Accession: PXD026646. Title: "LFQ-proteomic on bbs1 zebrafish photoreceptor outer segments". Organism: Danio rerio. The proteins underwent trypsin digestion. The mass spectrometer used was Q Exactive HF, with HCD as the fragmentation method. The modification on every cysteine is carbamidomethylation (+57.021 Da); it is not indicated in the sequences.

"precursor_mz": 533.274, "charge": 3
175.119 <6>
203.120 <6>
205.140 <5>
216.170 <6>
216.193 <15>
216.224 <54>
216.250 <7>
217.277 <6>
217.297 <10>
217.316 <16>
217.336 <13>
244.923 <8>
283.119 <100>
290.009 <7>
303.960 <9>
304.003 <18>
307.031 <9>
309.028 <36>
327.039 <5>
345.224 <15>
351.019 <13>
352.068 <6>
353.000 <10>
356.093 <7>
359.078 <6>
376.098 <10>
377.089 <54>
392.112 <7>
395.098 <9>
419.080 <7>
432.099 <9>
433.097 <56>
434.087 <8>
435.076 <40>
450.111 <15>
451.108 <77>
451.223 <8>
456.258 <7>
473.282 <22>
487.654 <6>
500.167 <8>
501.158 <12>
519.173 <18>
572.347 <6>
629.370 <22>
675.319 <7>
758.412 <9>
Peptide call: MVM(ox)TLTFEGVQAVR (fair); M(ox)VMTLTFEGVQAVR (speculative)
Protein's organism: Danio rerio
Fragment assignments for the leading candidate: 175.119 (y1+) | 203.120 (a2+) | 345.224 (y3+) | 456.258 (y4-NH3+) | 473.282 (y4+) | 572.347 (y5+) | 629.370 (y6+) | 675.319 (b6-H2O+) | 758.412 (y7+)